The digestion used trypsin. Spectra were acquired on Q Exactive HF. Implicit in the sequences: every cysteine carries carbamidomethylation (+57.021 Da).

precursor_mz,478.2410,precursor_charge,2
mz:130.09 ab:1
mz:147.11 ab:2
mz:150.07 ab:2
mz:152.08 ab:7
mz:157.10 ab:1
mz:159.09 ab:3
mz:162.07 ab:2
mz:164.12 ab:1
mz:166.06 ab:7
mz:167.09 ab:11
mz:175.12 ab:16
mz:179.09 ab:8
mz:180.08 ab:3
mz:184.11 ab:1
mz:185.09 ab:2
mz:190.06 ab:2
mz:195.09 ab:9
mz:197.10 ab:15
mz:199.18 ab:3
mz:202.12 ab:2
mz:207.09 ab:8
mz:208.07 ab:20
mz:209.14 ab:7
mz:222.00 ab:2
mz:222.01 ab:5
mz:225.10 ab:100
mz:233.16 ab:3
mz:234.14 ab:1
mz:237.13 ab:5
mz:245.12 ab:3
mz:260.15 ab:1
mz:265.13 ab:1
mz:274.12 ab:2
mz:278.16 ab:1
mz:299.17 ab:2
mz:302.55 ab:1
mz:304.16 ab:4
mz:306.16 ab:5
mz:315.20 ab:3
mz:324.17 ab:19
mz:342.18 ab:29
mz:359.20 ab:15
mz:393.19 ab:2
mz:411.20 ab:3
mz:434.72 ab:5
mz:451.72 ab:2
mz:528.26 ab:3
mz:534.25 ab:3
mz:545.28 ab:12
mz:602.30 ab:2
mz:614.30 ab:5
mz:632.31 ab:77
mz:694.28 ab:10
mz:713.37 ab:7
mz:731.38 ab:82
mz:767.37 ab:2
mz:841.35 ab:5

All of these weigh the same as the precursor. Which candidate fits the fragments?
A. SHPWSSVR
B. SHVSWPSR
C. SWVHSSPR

Answer: B
The b and y ions that match come to 4 for A, 9 for B and 4 for C.

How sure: very high, 99%
Annotation: y1 at 175.12, y3 at 359.20, y4 at 545.28, y5 at 632.31, y6 at 731.38, y7 2+ at 434.72, b2 at 225.10, b3 at 324.17, b4 at 411.20, y2-NH3 at 245.12, y3-NH3 at 342.18, y4-NH3 at 528.26, y5-H2O at 614.30, y6-H2O at 713.37, b2-H2O at 207.09, b3-H2O at 306.16, b4-H2O at 393.19, a2 at 197.10, PS-CO internal at 157.10, PS internal at 185.09, HV-CO internal at 209.14, HV internal at 237.13, SW internal at 274.12, W immonium at 159.09